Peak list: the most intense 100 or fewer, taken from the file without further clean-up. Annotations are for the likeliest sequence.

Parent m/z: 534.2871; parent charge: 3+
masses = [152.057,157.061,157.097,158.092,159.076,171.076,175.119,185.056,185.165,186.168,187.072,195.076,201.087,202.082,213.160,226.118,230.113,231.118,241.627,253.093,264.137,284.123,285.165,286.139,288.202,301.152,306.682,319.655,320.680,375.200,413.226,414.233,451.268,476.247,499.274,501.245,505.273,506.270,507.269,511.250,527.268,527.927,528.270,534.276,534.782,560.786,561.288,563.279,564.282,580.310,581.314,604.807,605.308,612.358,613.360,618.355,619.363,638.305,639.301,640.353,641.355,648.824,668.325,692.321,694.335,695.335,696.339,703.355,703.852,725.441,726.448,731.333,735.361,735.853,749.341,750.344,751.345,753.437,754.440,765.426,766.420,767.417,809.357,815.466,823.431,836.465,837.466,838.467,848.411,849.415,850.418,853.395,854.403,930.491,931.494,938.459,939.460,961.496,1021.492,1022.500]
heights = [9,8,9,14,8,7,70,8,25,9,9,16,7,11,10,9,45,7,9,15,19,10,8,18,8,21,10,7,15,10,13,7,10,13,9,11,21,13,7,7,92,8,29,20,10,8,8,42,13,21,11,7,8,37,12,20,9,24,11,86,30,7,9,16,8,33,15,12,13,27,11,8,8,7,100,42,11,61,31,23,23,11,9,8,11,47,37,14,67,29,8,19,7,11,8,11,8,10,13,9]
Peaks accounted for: 157.097 int. VG | 158.092 y1-NH3 | 159.076 int. GE-CO | 175.119 y1 | 185.165 int. LV-CO | 187.072 int. GE | 201.087 int. AE | 213.160 int. LV | 230.113 y4-NH3++ | 264.137 b4++ | 285.165 b2 | 286.139 int. VGE | 320.680 b5++ | 375.200 y3 | 413.226 b3 | 476.247 y4 | 499.274 a4 | 527.268 b4 | 528.270 b4 13C | 563.279 y5 | 564.282 y5 13C | 612.358 a5 | 613.360 a5 13C | 640.353 b5 | 641.355 b5 13C | 692.321 y6 | 725.441 a6 | 726.448 a6 13C | 731.333 y7-H2O | 749.341 y7 | 750.344 y7 13C | 751.345 y7 13C2 | 753.437 b6 | 754.440 b6 13C | 848.411 y8 | 849.415 y8 13C | 850.418 y8 13C2 | 961.496 y9
Peptide: RQQNLLVGESTAER (firm, 99%)
Formula: C65H113N23O24
Theoretical neutral mass: 1599.8329 Da
Share of listed intensity explained: 58%
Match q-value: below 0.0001
Taxon: Ruegeria pomeroyi
Neutral mass: 1599.839 Da
Stretches of unproven order: R1-Q2, A12-E13
Another precursor seems to contribute: KGDIVM[Oxidation]DKDEYIR (3+, m/z 533.27): 288.202 y2 | 301.152 b3 | 414.233 b4 | 451.268 y3 | 580.310 y4 | 695.335 y5 | 823.431 y6 | 938.459 y7

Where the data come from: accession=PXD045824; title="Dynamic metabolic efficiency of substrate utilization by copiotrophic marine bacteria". The study's record names Alteromonas macleodii and Ruegeria pomeroyi DSS-3. The sample: strain: DSS-3; material: cells; medium: glucose + acetate. The proteins were cleaved with trypsin. What were the spectra measured on? Orbitrap Fusion.